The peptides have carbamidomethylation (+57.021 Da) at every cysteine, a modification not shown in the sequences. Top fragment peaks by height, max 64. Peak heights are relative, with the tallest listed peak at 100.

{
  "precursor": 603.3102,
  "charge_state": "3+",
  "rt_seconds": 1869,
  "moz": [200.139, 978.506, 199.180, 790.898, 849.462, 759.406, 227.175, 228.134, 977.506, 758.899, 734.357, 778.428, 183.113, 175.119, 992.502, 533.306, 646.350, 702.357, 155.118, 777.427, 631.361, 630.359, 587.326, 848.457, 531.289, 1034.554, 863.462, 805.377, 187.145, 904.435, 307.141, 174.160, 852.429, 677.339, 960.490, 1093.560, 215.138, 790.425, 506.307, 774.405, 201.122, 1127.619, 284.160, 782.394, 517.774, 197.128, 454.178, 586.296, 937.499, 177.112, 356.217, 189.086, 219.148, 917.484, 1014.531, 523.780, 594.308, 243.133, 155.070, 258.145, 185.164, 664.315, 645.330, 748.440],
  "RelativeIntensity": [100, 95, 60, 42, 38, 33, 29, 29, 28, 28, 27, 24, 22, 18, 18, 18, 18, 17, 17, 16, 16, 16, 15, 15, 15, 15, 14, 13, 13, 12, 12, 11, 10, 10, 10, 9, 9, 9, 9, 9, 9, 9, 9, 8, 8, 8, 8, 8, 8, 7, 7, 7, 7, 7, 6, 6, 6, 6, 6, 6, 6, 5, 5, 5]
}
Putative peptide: NILNGTVFREPIM[Oxidation]CK
Probability: 90%
Not ruled out: none in contention
Formula: C78H130N22O23S2 | Precursor error: -1.8 ppm | Explained intensity: 29% | Order taken from the database: N1-I2, G5-E10, P11-I12, C14-K15
Fragment ions: 200.139 a2 | 790.898 y13²⁺ | 759.406 y13-CH4SO²⁺ isotope | 228.134 b2 | 758.899 y13-CH4SO²⁺ | 734.357 y12²⁺ | 702.357 y12-CH4SO²⁺ | 307.141 y2 | 677.339 y11²⁺ | 454.178 y3 | 258.145 GTV internal | 664.315 y5

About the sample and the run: Sample from Nicotiana benthamiana. Conditions of this sample: material: leaf; treatment: biotin labelling; extract: streptavidin enrichment of biotinylated proteins. Protein digestion was performed with trypsin. The fragmentation method was HCD, and the measurements were made on Q Exactive.